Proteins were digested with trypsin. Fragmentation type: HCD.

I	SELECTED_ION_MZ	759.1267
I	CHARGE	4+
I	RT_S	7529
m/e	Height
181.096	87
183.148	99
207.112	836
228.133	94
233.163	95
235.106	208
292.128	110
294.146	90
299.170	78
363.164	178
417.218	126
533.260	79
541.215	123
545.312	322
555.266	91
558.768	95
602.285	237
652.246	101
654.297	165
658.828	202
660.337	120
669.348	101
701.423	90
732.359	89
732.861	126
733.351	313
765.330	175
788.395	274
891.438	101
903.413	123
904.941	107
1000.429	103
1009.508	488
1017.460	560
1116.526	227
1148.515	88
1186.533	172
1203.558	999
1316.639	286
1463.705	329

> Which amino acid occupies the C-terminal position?
Arginine, R.

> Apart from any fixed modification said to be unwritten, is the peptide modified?
Yes. Modification entry: oxidation on M7.

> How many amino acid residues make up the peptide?
Residues: 27.

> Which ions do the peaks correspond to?
- 417.218: y3
- 545.312: y4
- 660.337: y5
- 788.395: y6
- 903.413: y7
- 1017.460: y8
- 1116.526: y9
- 558.768: y9^2
- 1203.558: y10
- 602.285: y10^2
- 1316.639: y11
- 658.828: y11^2
- 1463.705: y12
- 732.359: y12^2
- 1009.508: y18^2
- 235.106: b2
- 363.164: b3
- 1000.429: y8-NH3
- 1186.533: y10-NH3
- 207.112: a2
- 292.128: YQ internal
- 732.861: y12^2+i

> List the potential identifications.
AYQAANM[Oxidation]HLPLSGTVFISVNDQDKNQR
Posterior probability: 99%